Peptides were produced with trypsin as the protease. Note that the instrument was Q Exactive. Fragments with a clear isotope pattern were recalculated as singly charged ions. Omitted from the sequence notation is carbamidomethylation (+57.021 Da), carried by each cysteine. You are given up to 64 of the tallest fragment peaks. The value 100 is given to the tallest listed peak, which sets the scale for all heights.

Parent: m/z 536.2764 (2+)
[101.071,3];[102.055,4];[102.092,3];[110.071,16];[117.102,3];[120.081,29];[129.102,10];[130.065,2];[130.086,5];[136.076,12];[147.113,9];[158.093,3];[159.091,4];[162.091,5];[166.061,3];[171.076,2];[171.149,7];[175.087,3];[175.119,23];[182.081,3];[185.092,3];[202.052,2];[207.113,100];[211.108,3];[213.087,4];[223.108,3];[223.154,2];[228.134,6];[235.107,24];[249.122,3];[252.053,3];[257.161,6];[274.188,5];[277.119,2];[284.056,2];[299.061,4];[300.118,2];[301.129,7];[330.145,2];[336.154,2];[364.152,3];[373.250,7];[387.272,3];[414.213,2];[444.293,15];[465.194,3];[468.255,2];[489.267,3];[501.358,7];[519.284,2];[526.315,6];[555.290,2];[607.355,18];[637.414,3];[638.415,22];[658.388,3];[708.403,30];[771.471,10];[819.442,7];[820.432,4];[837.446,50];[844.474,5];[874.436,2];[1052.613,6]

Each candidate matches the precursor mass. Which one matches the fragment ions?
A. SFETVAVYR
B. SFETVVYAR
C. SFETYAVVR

The answer is SFETYAVVR, option C. Matches (b and y ions) = 7 for A, 7 for B and 10 for C.

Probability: 0.99
Matched peaks:
| m/z | ion |
|---|---|
| 102.055 | imm(E) |
| 120.081 | imm(F) |
| 136.076 | imm(Y) |
| 158.093 | y1-NH3 |
| 175.119 | y1 |
| 207.113 | a2 |
| 235.107 | b2 |
| 249.122 | internal FE-CO |
| 257.161 | y2-NH3 |
| 274.188 | y2 |
| 277.119 | internal FE |
| 336.154 | a3 |
| 364.152 | b3 |
| 373.250 | y3 |
| 444.293 | y4 |
| 465.194 | b4 |
| 607.355 | y5 |
| 708.403 | y6 |
| 819.442 | y7-H2O |
| 837.446 | y7 |